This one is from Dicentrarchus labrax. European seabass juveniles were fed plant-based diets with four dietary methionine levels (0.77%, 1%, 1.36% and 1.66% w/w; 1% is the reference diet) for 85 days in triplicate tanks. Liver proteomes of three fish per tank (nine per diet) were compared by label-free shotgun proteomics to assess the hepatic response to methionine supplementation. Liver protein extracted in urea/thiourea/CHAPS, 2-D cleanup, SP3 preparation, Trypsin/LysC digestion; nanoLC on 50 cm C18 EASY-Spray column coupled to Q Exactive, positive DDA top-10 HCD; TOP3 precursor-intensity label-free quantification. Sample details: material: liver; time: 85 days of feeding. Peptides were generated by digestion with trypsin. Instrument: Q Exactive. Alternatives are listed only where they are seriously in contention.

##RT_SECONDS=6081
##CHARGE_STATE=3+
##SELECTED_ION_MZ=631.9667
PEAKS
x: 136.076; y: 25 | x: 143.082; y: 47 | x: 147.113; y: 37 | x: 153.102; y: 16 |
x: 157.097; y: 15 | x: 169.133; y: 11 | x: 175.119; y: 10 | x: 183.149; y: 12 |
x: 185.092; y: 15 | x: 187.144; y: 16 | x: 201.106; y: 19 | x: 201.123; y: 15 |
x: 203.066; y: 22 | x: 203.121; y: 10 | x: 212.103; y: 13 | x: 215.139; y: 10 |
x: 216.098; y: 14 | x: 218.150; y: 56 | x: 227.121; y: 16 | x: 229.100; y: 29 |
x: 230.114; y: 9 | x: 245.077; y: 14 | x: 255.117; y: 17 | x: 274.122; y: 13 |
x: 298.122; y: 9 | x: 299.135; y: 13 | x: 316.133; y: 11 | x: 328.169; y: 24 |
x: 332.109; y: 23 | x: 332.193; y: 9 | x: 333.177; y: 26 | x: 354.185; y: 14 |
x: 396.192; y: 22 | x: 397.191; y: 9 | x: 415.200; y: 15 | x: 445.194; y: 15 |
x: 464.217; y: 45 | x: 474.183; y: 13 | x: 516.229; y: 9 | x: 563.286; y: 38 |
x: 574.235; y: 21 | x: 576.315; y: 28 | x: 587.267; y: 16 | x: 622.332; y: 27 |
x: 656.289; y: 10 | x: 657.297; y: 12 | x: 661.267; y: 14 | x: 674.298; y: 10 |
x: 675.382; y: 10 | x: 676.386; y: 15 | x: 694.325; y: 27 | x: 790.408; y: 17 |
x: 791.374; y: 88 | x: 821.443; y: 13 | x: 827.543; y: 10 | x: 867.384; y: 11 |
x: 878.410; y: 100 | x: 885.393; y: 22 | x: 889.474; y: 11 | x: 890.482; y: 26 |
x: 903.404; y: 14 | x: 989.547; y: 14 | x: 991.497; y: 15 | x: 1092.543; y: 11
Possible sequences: {"AASDELSQTISPMVMDAK": "near certain"}
Calculated monoisotopic mass: 1892.8860 Da
Precursor mass error: -4.1 ppm
Explained intensity: 70%
Backbone bonds with an ion: 15 of 17
Order not shown by the fragments: D4-E5
Marked peaks:
147.11 → y1
218.15 → y2
333.18 → y3
464.22 → y4
563.29 → y5
694.33 → y6
791.37 → y7
396.19 → y7++
878.41 → y8
991.50 → y9
1092.54 → y10
143.08 → b2
230.11 → b3
474.18 → b5
587.27 → b6
674.30 → b7
903.40 → b9
201.12 → y2-NH3
212.10 → b3-H2O
656.29 → b7-H2O
885.39 → b9-H2O
157.10 → internal SP-CO
185.09 → internal SP
187.14 → internal TI-CO
201.11 → internal PM-CO
203.07 → internal SD
215.14 → internal TI
216.10 → internal SQ
229.10 → internal PM
245.08 → internal DE
298.12 → internal SPM-H2O
316.13 → internal SPM
328.17 → internal PMV
332.11 → internal SDE
415.20 → internal SPMV
445.19 → internal SDEL
574.24 → internal PMVMD